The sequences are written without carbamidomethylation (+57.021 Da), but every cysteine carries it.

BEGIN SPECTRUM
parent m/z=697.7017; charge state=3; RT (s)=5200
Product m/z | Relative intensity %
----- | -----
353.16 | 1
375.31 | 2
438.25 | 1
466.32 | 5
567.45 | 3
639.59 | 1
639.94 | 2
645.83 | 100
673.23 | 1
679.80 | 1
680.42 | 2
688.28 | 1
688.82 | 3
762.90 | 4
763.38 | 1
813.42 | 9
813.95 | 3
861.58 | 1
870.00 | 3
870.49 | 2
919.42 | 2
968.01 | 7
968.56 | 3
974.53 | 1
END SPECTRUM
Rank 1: GVPVLTMPTTGHGEQLLNAR (fairly confident, 90%)
Modified residues: none | Mass error: -5.2 ppm | Matched intensity: 83% | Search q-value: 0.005 | Species: Prymnesium parvum | Neutral mass: 2090.083 Da
Identified fragments: b5 at 466.32; b6 at 567.45; y18^3+ at 645.83; y14^2+ at 762.90; y15^2+ at 813.42; y16^2+ at 870.00; y18^2+ at 968.01

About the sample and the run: Sample: Prymnesium parvum. Sample details: strain: 12B1; material: lyophilized cell pellet; extract: tryptic peptides (urea/SDS lysate). The protease used was trypsin. Instrument = Orbitrap Fusion; fragmentation = CID. Expect fragment mass errors of up to 0.5 m/z.